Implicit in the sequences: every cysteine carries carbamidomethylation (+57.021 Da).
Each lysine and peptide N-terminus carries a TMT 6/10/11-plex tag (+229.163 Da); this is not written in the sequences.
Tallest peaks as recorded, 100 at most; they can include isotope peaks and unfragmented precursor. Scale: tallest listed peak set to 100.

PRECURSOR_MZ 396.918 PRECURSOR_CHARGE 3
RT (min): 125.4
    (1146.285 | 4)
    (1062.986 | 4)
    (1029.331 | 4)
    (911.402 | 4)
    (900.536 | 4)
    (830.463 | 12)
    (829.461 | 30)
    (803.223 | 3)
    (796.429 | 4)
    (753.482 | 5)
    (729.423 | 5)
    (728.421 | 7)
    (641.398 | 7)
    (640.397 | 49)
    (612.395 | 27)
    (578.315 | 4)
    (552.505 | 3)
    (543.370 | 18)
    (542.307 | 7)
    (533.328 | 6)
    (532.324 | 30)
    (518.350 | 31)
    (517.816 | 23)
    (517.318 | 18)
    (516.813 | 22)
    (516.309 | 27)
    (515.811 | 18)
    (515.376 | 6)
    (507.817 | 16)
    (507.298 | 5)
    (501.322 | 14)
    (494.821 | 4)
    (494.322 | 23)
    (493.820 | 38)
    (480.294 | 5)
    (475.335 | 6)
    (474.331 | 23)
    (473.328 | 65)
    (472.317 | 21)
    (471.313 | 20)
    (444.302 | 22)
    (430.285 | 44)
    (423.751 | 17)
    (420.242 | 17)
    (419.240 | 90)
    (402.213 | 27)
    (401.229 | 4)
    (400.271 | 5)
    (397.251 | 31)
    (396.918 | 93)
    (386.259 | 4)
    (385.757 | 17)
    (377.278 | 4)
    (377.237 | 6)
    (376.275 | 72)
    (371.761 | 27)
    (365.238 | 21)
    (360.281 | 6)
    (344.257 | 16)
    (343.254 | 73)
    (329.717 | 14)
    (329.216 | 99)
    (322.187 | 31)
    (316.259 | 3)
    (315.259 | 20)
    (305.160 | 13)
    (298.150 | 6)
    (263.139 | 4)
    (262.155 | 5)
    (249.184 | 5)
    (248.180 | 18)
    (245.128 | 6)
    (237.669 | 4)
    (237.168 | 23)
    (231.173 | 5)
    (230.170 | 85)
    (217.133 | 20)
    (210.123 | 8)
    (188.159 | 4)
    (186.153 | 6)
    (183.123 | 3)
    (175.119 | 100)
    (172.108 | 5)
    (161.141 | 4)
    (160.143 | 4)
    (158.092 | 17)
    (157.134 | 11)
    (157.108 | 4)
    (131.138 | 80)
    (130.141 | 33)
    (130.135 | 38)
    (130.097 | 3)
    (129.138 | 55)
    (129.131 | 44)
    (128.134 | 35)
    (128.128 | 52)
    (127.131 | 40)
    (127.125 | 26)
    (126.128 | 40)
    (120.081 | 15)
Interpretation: LTGRLPFR (prob. 0.99)
Modified residues: only the fixed ones
Molecular formula: C52[13C]4H94N15[15N]O12
Cleavages seen: 7 of 7
From protein: Valine--tRNA ligase (VARS1, P26640)
Taxon: Homo sapiens
Precursor neutral mass: 1187.732 Da
Stretches of unproven order: none
Fragment matches: 175.119 = y1 | 329.216 = b4++ | 396.918 = precursor+++ | 419.240 = y3 | 230.170 = whole tag | 131.138 = reporter | 343.254 = b1 | 473.328 = a3 | 129.138 = reporter | 128.128 = reporter | 640.397 = b4-NH3 | 129.131 = reporter | 126.128 = reporter | 127.131 = reporter | 130.135 = reporter | 128.134 = reporter | 130.141 = reporter | 397.251 = precursor+++ M+1 | 322.187 = y2 | 532.324 = y4 | 829.461 = y7-NH3 | 402.213 = y3-NH3 | 127.125 = reporter | 474.331 = a3 M+1 | 444.302 = b2 | 315.259 = a1 | 217.133 = internal-PF-CO | 423.751 = y7++ | 420.242 = y3 M+1 | 385.757 = b5++ | 158.092 = y1-NH3 | 507.817 = b7++ | 344.257 = b1 M+1 | 120.081 = imm. F | 501.322 = b3 | 329.717 = b4++ M+1 | 305.160 = y2-NH3 | 830.463 = y7-NH3 M+1 | 210.123 = y3++ | 641.398 = b4-NH3 M+1 | 728.421 = y6-NH3 | 245.128 = internal-PF | 475.335 = a3 M+2 | 533.328 = y4 M+1 | 729.423 = y6-NH3 M+1 | 753.482 = b5-NH3 | 231.173 = whole tag M+1 | 386.259 = b5++ M+1 | 401.229 = y3-H2O | 157.108 = y1-H2O

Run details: Source organism: Homo sapiens. Sample details: material: lung tissue; clinical group: never-smoker lung adenocarcinoma without EGFR or ALK alteration; extract: tryptic peptides, high-pH reversed-phase fraction, global proteome; fraction: 22. Cleaved with trypsin. The fragmentation method was HCD, and the measurements were made on Q Exactive.